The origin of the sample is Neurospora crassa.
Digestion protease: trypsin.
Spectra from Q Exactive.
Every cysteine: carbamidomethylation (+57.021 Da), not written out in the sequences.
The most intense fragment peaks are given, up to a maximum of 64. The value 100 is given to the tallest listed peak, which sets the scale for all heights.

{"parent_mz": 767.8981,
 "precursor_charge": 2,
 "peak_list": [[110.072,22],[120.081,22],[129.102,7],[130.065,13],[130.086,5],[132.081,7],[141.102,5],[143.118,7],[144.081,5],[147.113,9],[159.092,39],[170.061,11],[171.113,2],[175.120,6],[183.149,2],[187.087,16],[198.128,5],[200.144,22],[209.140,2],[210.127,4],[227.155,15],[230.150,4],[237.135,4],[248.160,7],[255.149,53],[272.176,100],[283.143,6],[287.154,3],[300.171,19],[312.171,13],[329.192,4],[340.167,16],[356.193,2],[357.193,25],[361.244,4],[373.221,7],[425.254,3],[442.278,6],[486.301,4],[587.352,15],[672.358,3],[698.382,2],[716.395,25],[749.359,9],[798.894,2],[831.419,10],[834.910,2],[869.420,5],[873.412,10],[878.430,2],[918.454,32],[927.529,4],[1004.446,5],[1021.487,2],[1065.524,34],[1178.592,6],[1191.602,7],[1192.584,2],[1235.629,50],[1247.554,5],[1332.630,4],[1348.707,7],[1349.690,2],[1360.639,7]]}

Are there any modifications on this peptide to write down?
The answer is no.

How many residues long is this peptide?
13 residues.

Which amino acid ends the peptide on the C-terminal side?
Arginine (R).

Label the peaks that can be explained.
y1 = 175.120; y2 = 272.176; y3 = 373.221; y4 = 486.301; y5 = 587.352; y6 = 716.395; y7 = 831.419; y8 = 918.454; y9 = 1065.524; y11 = 1235.629; y12 = 1348.707; b2 = 300.171; b3 = 357.193; y2-NH3 = 255.149; y3-NH3 = 356.193; y6-H2O = 698.382; internal IG-CO = 143.118; internal IG = 171.113; imm. F = 120.081; imm. W = 159.092

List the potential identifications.
WIGLFSDETITPR
Posterior probability: 99%

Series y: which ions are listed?
y1, y2, y3, y4, y5, y6, y7, y8, y9, y11 and y12.